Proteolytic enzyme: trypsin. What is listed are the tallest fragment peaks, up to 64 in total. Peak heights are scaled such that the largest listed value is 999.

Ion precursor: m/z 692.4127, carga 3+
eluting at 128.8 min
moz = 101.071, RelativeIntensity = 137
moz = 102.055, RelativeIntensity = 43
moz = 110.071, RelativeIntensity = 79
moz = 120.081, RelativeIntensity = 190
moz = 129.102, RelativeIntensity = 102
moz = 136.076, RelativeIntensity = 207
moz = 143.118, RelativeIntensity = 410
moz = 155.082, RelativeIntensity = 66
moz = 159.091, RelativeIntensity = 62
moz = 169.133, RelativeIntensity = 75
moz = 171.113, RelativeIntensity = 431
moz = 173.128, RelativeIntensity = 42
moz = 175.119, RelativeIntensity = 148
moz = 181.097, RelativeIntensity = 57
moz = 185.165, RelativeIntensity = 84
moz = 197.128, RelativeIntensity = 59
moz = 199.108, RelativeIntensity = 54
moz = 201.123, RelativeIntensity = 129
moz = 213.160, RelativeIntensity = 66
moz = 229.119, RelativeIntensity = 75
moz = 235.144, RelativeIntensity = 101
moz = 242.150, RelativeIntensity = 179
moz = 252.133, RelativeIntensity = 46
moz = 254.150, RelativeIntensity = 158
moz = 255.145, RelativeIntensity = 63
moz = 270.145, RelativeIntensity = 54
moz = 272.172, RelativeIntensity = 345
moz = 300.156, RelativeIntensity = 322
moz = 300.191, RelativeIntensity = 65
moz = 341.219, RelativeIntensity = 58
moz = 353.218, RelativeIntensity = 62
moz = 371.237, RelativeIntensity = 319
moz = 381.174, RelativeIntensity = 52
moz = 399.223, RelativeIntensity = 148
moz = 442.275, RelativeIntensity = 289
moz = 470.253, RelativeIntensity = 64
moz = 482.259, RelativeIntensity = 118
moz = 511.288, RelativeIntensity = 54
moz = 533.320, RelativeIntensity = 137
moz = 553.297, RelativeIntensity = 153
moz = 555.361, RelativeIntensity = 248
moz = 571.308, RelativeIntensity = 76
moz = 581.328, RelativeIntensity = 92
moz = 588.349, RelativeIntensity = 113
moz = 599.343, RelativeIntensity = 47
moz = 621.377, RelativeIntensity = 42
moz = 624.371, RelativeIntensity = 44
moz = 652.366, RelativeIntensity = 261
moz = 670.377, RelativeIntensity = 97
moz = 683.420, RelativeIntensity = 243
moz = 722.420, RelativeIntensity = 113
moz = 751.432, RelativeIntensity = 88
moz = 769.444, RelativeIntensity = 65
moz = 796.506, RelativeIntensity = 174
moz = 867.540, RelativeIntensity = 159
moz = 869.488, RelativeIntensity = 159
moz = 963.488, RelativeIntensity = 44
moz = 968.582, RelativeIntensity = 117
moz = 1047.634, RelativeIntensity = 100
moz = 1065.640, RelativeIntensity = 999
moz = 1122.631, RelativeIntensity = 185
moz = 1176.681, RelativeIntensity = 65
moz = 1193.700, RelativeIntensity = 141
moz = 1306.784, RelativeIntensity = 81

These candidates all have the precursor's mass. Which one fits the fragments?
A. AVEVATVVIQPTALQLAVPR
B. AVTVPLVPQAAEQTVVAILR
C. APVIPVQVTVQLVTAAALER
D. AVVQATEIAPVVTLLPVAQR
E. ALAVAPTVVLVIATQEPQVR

A = AVEVATVVIQPTALQLAVPR. Matches among the b and y ions: 19 for A, 4 for B, 1 for C, 4 for D and 2 for E.

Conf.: near certain
Peak identities: 1065.64 y10 | 171.11 b2 | 143.12 a2 | 272.17 y2 | 300.16 b3 | 371.24 y3 | 442.28 y4 | 652.37 b7-H2O | 555.36 y5 | 683.42 y6 | 242.15 int(IQ) | 796.51 y7 | 867.54 y8 | 553.30 b6-H2O | 175.12 y1 | 399.22 b4 | 1193.70 y11 | 533.32 y10 2+ | 101.07 Q immonium | 201.12 int(TV) | 968.58 y9 | 588.35 y11-H2O 2+ | 1047.63 y10-H2O | 670.38 b7 | 751.43 b8-H2O | 185.17 int(VI-CO) | 1306.78 y12 | 571.31 b6 | 169.13 int(VP-CO) | 229.12 int(VE) | 213.16 int(VI) | 1176.68 y11-NH3 | 300.19 int(TVV) | 769.44 b8 | 255.15 y2-NH3 | 197.13 int(VP) | 341.22 int(VIQ) | 181.10 int(PT-H2O) | 199.11 int(PT) | 270.15 int(PTA) | 511.29 int(PTALQ) | 252.13 int(PTA-H2O) | 624.37 int(PTALQL) | 102.06 E immonium | 173.13 int(TV-CO)